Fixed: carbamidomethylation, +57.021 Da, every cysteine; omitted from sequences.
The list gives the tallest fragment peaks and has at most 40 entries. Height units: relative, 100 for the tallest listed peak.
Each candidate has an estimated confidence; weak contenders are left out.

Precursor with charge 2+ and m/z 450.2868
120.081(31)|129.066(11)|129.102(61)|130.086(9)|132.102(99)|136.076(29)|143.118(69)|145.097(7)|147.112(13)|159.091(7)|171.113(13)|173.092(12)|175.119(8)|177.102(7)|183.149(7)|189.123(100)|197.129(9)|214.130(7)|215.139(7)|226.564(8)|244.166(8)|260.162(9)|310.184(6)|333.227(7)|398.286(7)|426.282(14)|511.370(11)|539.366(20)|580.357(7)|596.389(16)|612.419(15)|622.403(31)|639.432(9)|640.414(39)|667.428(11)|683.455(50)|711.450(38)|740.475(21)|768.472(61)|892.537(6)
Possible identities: {"GRLVLTAGL": "99%"}
PTMs: none | Elemental formula: C40H74N12O11 | Error: -1.1 ppm | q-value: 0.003 | Source protein: Urocanate hydratase (hutU, H9UEG2) | Organism: Fervidobacterium pennivorans | Neutral mass: 898.559 Da | Specificity: one end was not made by the enzyme | Order taken from the database: G1-R2, L3-V4
Fragment annotation:
m/z 129.066: int AG
m/z 132.102: y1+
m/z 145.097: int TA-CO
m/z 171.113: y2-H2O+
m/z 173.092: int TA
m/z 189.123: y2+
m/z 197.129: int LT-H2O
m/z 214.130: b2+
m/z 215.139: int LT
m/z 260.162: y3+
m/z 310.184: b3-NH3+
m/z 398.286: a4+
m/z 426.282: b4+
m/z 511.370: a5+
m/z 539.366: b5+
m/z 612.419: a6+
m/z 622.403: b6-H2O+
m/z 640.414: b6+
m/z 683.455: a7+
m/z 711.450: b7+
m/z 740.475: a8+
m/z 768.472: b8+

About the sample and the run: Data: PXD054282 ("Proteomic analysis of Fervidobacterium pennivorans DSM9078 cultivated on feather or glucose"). Organism: Fervidobacterium pennivorans DSM 9078. Conditions of this sample: strain: DSM 9078; genome: CP003260. Digest: trypsin. These spectra were measured on Orbitrap Exploris 480.